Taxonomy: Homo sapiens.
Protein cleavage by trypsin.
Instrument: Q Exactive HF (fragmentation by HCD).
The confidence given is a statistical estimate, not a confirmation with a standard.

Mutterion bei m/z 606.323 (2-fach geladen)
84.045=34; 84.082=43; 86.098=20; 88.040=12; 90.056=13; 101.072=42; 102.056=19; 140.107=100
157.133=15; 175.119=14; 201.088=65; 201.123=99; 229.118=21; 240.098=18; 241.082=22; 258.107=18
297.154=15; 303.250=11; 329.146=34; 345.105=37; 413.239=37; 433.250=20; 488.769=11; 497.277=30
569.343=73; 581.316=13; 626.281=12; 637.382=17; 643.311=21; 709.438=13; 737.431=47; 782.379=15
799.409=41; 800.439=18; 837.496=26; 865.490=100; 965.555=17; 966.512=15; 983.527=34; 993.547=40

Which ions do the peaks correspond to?
b(7) 865.490 | a(2) 201.123 | b(4) 569.343 | y(2)-H2O 201.088 | b(6) 737.431 | immonium Q 101.072 | y(7) 799.409 | b(8) 993.547 | b(3) 413.239 | y(8) 983.527 | immonium E-H2O 84.045 | y(3)-H2O 329.146 | b(8)²⁺ 497.277 | a(7) 837.496 | y(6) 643.311 | b(2) 229.118 | immonium L/I 86.098 | b(7)²⁺ 433.250 | immonium E 102.056 | int(QE-H2O) 240.098 | int(QE) 258.107 | a(8) 965.555 | int(PAQ) 297.154 | y(8)-NH3 966.512 | y(7)-NH3 782.379 | a(6) 709.438 | y(1) 90.056 | a(1) 88.040 | y(6)-NH3 626.281 | b(8)-NH3²⁺ 488.769

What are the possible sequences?
DLK(prop)RPAQQEA - 90%

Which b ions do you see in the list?
b2, b3, b4, b6, b7 and b8.